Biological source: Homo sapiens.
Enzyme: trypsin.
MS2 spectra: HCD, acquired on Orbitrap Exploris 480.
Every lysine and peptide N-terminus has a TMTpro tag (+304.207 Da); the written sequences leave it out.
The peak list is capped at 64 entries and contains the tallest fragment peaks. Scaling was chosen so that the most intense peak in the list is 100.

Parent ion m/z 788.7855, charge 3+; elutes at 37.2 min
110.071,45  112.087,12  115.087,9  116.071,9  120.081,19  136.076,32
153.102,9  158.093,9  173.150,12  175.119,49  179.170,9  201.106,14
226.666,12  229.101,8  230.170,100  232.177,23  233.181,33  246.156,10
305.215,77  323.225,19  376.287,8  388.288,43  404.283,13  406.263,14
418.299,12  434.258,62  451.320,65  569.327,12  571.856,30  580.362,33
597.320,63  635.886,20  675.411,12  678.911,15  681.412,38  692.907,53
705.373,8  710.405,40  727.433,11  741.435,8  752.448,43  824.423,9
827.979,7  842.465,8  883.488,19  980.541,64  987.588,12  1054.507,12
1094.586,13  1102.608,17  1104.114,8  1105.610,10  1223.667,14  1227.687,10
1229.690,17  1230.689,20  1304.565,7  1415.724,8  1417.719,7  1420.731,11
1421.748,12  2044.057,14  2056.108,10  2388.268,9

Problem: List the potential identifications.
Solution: EYIKQNPMATEK, 0.99

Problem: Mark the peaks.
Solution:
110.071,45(unknown)  112.087,12(unknown)  115.087,9(unknown)  116.071,9(unknown)  120.081,19(unknown)  136.076,32(imm. Y)
153.102,9(unknown)  158.093,9(unknown)  173.150,12(unknown)  175.119,49(unknown)  179.170,9(unknown)  201.106,14(internal PM-CO)
226.666,12(unknown)  229.101,8(internal PM)  230.170,100(unknown)  232.177,23(unknown)  233.181,33(unknown)  246.156,10(unknown)
305.215,77(whole tag)  323.225,19(unknown)  376.287,8(unknown)  388.288,43(unknown)  404.283,13(unknown)  406.263,14(a1)
418.299,12(unknown)  434.258,62(b1)  451.320,65(y1)  569.327,12(a2)  571.856,30(b4++)  580.362,33(y2)
597.320,63(b2)  635.886,20(b5++)  675.411,12(internal KQN)  678.911,15(unknown)  681.412,38(y3)  692.907,53(b6++)
705.373,8(unknown)  710.405,40(b3)  727.433,11(unknown)  741.435,8(b7++)  752.448,43(y4)  824.423,9(unknown)
827.979,7(y9++)  842.465,8(unknown)  883.488,19(y5)  980.541,64(y6)  987.588,12(unknown)  1054.507,12(unknown)
1094.586,13(y7)  1102.608,17(unknown)  1104.114,8(unknown)  1105.610,10(unknown)  1223.667,14(unknown)  1227.687,10(unknown)
1229.690,17(unknown)  1230.689,20(unknown)  1304.565,7(unknown)  1415.724,8(unknown)  1417.719,7(unknown)  1420.731,11(unknown)
1421.748,12(unknown)  2044.057,14(unknown)  2056.108,10(unknown)  2388.268,9(unknown)

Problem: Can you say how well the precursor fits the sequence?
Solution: By calculation the m/z is 788.7853, which means an error of +0.3 ppm.